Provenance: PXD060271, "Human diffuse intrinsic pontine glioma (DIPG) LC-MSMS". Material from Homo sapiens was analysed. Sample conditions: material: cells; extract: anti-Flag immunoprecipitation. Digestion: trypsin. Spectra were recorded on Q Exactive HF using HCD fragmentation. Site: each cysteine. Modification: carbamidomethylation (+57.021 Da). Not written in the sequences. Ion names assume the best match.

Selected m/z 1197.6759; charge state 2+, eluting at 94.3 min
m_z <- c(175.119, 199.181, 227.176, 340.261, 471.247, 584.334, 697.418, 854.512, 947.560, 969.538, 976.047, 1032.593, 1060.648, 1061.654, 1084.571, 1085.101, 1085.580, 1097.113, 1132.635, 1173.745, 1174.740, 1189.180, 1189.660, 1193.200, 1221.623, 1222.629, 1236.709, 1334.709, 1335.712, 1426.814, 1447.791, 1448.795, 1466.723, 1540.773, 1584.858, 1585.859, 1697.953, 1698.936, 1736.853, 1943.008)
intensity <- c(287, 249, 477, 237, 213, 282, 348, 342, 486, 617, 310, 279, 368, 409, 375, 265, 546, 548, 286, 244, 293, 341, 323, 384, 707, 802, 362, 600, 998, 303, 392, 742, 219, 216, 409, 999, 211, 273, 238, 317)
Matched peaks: [(854.512, "y8+"), (969.538, "y9+ +D"), (1084.571, "y10+ +D"), (1221.623, "y11+ +H"), (1334.709, "y12+ +L"), (1447.791, "y13+ +L"), (1584.858, "y14+ +H"), (1697.953, "y15+ +I"), (227.176, "b2+ +LI"), (340.261, "b3+ +I"), (697.418, "b6+ +LDE"), (947.560, "b8+ +IH"), (1060.648, "b9+ +L"), (1173.745, "b10+ +L"), (1132.635, "y20-NH3++"), (199.181, "a2+"), (1189.180, "p-NH3++"), (471.247, "ILDE internal"), (1061.654, "b9+ isotope"), (1174.740, "b10+ isotope"), (1222.629, "y11+ isotope")]
Rank 1: LIILDEIHLLHDDRGPVLEAL
Confidence: 0.99
Share of listed intensity explained: 52%
Taxon: Homo sapiens
Observed mass: 2393.337 Da
Specificity: one end was not made by the enzyme
Residues the ladder does not order: L4-E6, R14-L21